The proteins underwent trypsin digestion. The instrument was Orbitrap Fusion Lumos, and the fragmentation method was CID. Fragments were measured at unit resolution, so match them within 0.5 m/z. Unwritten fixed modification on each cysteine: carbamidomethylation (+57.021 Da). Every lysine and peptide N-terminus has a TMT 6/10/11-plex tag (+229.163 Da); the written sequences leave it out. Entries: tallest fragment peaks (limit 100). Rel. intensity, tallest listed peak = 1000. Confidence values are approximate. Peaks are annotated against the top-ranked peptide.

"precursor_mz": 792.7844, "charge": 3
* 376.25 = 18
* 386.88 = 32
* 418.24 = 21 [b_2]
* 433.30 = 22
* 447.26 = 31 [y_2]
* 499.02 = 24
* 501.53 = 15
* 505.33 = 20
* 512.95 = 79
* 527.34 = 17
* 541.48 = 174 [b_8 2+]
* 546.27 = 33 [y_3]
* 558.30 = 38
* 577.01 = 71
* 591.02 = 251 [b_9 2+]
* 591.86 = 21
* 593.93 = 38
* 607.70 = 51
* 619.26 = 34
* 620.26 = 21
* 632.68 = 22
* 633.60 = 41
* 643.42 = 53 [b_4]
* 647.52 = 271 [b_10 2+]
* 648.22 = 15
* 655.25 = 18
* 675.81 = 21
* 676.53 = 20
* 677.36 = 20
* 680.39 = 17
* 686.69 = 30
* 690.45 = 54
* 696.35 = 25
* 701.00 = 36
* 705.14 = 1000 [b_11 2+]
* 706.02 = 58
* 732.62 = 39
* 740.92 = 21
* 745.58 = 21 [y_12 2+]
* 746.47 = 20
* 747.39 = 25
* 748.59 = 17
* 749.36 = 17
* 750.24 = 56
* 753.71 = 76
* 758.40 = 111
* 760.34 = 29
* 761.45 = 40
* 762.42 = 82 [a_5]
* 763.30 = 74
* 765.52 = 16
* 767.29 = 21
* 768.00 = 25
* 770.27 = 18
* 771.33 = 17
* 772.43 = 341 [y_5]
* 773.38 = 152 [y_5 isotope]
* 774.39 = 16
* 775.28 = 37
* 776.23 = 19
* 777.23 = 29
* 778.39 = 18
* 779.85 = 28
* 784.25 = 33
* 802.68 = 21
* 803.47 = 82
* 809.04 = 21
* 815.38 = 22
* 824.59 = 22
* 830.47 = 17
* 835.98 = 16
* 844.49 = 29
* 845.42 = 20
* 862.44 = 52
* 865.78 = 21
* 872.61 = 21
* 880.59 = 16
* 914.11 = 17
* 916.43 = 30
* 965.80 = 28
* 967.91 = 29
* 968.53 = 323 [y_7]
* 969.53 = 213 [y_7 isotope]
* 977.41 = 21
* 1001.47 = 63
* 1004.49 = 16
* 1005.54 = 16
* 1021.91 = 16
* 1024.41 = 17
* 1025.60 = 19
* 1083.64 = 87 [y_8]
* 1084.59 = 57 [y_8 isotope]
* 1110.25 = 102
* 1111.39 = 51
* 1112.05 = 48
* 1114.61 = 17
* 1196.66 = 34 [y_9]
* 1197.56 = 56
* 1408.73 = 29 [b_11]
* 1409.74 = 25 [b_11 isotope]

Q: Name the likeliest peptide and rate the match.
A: STPQFPHGVIDPVPEVAK [99%]

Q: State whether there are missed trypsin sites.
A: Zero.